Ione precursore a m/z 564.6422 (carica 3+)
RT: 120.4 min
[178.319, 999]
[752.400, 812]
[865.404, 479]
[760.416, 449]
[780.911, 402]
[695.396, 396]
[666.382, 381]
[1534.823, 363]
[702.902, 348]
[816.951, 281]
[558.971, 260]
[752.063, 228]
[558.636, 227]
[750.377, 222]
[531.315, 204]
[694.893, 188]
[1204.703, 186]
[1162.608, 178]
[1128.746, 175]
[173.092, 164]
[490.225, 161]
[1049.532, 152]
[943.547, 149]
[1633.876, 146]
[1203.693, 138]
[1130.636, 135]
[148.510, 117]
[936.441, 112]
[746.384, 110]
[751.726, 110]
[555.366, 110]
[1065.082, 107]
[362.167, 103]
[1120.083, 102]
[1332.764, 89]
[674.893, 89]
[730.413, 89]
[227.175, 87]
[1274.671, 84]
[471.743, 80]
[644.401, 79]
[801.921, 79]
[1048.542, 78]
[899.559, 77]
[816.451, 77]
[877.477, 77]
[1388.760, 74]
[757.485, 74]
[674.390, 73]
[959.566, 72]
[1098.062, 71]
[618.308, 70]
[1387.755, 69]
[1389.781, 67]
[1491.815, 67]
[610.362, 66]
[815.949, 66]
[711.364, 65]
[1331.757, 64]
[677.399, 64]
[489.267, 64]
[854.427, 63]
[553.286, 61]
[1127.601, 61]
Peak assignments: 959.57 y8, 610.36 y10^2 +LF, 674.39 y11^2 +Q, 702.90 y12^2 +G, 760.42 y13^2 +D, 531.32 z4, 644.40 z5 +I, 757.49 z6 +I, 943.55 z8 +DA, 1203.69 z10 +LF, 1331.76 z11 +Q, 666.38 z11^2, 694.89 z12^2 +G, 752.40 z13^2 +D, 173.09 b2 +AT, 362.17 c4, 490.23 c5 +Q, 750.38 c7 +LF, 865.40 c8 +D, 936.44 c9 +A, 1049.53 c10 +I, 1162.61 c11 +I, 1387.76 c13 +KP, 1534.82 c14 +F, 1204.70 z10+1, 1332.76 z11+1, 1389.78 z12+1, 558.64 precursor-18^3, 227.18 internal-II, 558.97 precursor-18^3 13C, 674.89 y11^2 13C, 1388.76 c13 13C
Rank 1: ATDGQLFDAIIKPFR
Posterior probability: 99%
Theoretical neutral mass: 1690.9043 Da | Error: +0.3 ppm | Share of listed intensity explained: 57% | Cleavages seen: 11 of 14 | Observed mass: 1690.905 Da | Order taken from the database: A1-T2, L6-F7, K12-P13

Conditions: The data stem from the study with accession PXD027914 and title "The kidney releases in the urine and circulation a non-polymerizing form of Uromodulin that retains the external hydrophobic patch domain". Experimental condition: organism: Homo sapiens; method: Orbitrap Fusion Lumos, trypsin digest, EThcD. Proteins were subjected to digestion with trypsin. Ions fragmented via EThcD.